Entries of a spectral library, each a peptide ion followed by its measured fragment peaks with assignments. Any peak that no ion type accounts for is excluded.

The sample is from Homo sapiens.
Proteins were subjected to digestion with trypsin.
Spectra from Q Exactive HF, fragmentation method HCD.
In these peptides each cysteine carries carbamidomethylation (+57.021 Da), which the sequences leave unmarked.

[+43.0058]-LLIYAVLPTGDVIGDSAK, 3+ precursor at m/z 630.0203
129.103;630 [a1], 130.086;35 [y1-17], 136.076;175 [Imm-Y], 143.119;50 [AV-28 internal], 147.113;79 [y1]
157.098;759 [b1], 171.113;232 [AV internal], 185.165;55 [VL-28 internal], 199.108;77 [PT internal], 199.181;152 [LI-28 internal]
207.113;159 [YA-28 internal], 213.160;34 [VL internal], 218.149;43 [y2], 227.176;112 [LI internal], 235.108;516 [YA internal]
238.119;34 [PTG-18 internal], 242.186;100 [a2], 249.159;120 [IY-28 internal], 256.129;44 [PTG internal], 270.181;1000 [b2]
277.154;204 [IY internal], 284.197;86 [AVL internal], 287.170;38 [y3-18], 305.183;140 [y3], 334.176;340 [YAV internal]
348.192;229 [IYA internal], 355.269;45 [a3], 371.156;176 [PTGD internal], 373.171;34 [TGDV internal], 383.266;452 [b3]
390.240;61 [LIY internal], 420.211;56 [y4], 447.262;138 [IYAV internal], 461.274;74 [LIYA internal], 470.224;104 [PTGDV internal]
477.231;347 [y5], 546.329;281 [b4], 583.305;58 [PTGDVI internal], 590.313;321 [y6], 617.365;162 [b5]
689.383;144 [y7], 804.412;68 [y8], 861.431;227 [y9], 962.478;185 [y10], 1041.518;194 [y11-18]
1059.533;518 [y11], 1172.623;85 [y12]
Assignment confidence: good, 90%